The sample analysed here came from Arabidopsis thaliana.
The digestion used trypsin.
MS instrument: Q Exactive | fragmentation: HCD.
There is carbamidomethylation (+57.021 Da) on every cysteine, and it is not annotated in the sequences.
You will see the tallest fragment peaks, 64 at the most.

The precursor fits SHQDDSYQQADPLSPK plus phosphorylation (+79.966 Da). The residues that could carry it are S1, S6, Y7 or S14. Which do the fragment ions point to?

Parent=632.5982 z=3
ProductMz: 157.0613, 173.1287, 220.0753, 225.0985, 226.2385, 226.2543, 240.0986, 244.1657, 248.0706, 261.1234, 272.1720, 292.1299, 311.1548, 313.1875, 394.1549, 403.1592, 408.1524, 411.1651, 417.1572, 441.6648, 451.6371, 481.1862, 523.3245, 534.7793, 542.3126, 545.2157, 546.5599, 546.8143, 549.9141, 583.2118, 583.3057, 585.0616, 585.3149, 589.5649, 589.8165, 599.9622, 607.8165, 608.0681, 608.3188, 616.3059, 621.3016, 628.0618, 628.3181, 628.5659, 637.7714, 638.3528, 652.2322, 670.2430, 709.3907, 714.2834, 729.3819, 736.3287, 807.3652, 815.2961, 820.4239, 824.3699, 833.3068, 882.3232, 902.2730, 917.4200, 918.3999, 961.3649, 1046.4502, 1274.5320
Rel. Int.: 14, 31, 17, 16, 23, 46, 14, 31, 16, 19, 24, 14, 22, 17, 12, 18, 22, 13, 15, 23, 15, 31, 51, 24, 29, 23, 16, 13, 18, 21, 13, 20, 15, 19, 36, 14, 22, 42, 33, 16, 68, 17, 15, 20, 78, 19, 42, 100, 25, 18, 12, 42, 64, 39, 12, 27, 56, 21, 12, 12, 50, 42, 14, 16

The fragment evidence, y5 at 621.3016, y7 at 807.3652 and b7 at 833.3068, agrees with S14 but not with Y7. Supporting ion data: y5 at 621.3016, b6 at 670.2430 and y7 at 807.3652. Fit: S14, not S6. Looking at y5 at 621.3016, b6 at 670.2430 and y7 at 807.3652, the match is with S14, not with S1. S14 is the modified position, so the peptide reads SHQDDSYQQADPLS[+79.9663]PK.

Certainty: firm
Marked peaks: y2 at 244.1657; y3 at 411.1651; y5 at 621.3016; y5^2 at 311.1548; y6 at 736.3287; y7 at 807.3652; b2 at 225.0985; b5 at 583.2118; b6 at 670.2430; b7 at 833.3068; b7^2 at 417.1572; b8 at 961.3649; b8^2 at 481.1862; b9^2 at 545.2157; y3-H3PO4 at 313.1875; y5-H3PO4 at 523.3245; y6-H3PO4 at 638.3528; y7-H3PO4 at 709.3907; y8-H2O at 917.4200; y8-NH3 at 918.3999; y9-NH3 at 1046.4502; b6-H2O at 652.2322; b7-H2O at 815.2961; b7-H2O^2 at 408.1524; internal YQ at 292.1299